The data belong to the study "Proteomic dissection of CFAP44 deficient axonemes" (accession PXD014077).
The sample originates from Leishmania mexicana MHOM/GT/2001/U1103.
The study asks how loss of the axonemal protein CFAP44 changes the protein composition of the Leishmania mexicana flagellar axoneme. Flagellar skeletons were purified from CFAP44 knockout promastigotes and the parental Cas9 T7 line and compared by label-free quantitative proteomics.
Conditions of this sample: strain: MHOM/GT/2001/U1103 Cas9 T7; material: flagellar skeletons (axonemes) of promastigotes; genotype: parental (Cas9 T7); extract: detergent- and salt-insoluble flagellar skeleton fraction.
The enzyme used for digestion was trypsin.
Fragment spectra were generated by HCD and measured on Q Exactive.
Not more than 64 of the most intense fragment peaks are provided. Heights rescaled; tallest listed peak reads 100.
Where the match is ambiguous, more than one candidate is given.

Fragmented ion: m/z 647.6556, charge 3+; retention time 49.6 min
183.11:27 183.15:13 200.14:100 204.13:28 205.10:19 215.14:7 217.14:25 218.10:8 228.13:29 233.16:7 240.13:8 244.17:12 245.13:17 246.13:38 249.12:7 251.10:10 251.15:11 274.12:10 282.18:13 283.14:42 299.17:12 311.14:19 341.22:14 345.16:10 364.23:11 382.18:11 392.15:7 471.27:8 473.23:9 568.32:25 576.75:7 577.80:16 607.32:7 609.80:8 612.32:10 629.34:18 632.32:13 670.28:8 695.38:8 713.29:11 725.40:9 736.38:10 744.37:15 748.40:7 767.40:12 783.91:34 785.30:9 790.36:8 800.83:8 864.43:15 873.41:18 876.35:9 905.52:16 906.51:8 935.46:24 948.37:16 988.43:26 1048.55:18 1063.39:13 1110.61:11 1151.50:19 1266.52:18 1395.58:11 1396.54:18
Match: FYAILDERDSVPGGM(ox)VR
Reliability: 90%
Also possible: none in contention
Modifications: oxidation on M15 | Molecular formula: C85H133N23O27S | Mass error: -0.6 ppm | Bond coverage: 4 of 16 | From protein: EF-hand domain-containing protein (LMXM_08_1120, E9AMI2) | Neutral mass: 1939.945 Da | Order taken from the database: F1-Y2, I4-D6, E7-V11, P12-R17
Fragment matches: 283.14 (a2), 311.14 (b2), 382.18 (b3), 471.27 (y5-CH4SO), 568.32 (y6-CH4SO), 577.80 (y11-CH4SO²⁺), 609.80 (y11²⁺), 632.32 (y6)
Another precursor seems to contribute: NLLGFEDYDEDRGPDGK (3+, m/z 647.29): 204.13 (y2), 228.13 (b2), 341.22 (b3), 473.23 (y5), 629.34 (y6), 744.37 (y7), 873.41 (y8), 988.43 (y9), 1151.50 (y10), 1266.52 (y11)